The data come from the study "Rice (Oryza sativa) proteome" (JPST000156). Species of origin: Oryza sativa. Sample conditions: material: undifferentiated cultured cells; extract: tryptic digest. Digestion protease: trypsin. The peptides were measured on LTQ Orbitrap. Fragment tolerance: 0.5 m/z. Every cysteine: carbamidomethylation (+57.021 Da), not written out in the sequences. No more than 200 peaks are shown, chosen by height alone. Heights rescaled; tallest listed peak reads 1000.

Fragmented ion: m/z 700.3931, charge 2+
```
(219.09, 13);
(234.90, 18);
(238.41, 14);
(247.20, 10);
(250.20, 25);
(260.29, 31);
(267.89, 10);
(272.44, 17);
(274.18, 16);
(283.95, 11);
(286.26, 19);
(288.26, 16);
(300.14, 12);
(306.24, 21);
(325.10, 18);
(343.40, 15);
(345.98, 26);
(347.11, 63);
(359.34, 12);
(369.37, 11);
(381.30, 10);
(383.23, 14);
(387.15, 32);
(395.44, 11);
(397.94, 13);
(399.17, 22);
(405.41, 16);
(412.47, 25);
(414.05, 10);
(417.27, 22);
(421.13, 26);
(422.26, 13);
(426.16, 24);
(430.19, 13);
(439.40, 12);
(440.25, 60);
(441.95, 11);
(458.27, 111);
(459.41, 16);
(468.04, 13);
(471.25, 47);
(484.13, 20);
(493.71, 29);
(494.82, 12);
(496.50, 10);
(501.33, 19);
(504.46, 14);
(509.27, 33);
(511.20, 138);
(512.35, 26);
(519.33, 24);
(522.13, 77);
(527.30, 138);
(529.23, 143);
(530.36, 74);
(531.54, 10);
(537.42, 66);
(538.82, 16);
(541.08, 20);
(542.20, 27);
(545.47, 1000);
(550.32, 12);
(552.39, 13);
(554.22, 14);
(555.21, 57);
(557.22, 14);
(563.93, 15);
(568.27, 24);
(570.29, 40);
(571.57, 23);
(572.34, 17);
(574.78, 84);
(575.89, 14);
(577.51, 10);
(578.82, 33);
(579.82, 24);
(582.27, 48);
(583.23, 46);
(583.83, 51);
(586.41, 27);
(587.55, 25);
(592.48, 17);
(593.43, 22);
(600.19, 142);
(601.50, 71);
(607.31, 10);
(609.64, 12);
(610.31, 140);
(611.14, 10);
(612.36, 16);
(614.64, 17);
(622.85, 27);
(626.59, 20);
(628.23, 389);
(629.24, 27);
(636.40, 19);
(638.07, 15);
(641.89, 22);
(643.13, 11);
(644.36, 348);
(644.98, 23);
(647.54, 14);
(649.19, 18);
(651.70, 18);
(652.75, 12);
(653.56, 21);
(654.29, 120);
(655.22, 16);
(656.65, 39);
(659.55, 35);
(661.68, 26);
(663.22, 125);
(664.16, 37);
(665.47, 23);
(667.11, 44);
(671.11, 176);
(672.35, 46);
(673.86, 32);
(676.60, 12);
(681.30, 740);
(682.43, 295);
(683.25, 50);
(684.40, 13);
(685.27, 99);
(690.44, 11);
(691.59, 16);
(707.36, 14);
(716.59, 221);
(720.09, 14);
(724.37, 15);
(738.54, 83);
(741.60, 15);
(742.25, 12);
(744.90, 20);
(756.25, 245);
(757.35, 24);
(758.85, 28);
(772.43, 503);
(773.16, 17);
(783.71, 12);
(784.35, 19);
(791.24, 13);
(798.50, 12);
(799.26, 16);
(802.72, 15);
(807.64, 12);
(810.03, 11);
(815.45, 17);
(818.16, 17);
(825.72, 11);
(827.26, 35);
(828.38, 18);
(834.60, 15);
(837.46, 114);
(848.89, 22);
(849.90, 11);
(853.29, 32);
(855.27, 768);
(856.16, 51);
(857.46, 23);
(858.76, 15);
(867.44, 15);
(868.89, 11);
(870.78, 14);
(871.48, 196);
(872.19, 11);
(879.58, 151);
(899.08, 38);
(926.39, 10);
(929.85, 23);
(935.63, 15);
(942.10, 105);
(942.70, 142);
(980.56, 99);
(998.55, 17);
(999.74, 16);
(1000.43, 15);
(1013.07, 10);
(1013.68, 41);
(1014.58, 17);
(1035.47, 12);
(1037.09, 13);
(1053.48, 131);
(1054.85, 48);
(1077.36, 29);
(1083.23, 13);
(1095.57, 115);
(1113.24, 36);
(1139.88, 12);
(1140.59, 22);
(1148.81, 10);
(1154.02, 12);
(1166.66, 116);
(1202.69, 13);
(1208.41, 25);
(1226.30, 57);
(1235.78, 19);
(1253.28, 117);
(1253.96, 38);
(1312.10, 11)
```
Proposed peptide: SGELAAVAGVPTSLK
Assignment confidence: near certain
Alternatives: none in contention
Modifications: none
Molecular formula: C61H106N16O21
Matched intensity: 54%
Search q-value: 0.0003
Taxon: Oryza sativa
Measured neutral mass: 1398.772 Da
Residues whose order the peaks leave open: S1-L4, A8-G9, P11-T12, L14-K15
Fragment annotation:
y2: 260.29
y3: 347.11
y5: 545.47
y6: 644.36
y8: 772.43
y9: 871.48
y10: 942.70
y11: 1013.68
b4: 387.15
b5: 458.27
b6: 529.23
b7: 628.23
b9: 756.25
b10: 855.27
b12: 1053.48
b13: 1140.59
y5-H2O: 527.30
b5-H2O: 440.25
b6-H2O: 511.20
b7-H2O: 610.31
b8-H2O: 681.30
b10-H2O: 837.46
b5 isotope: 459.41
b6-H2O isotope: 512.35
b7-H2O isotope: 611.14
b7 isotope: 629.24
b8-H2O isotope: 682.43
b9 isotope: 757.35
b10 isotope: 856.16
y11 isotope: 1014.58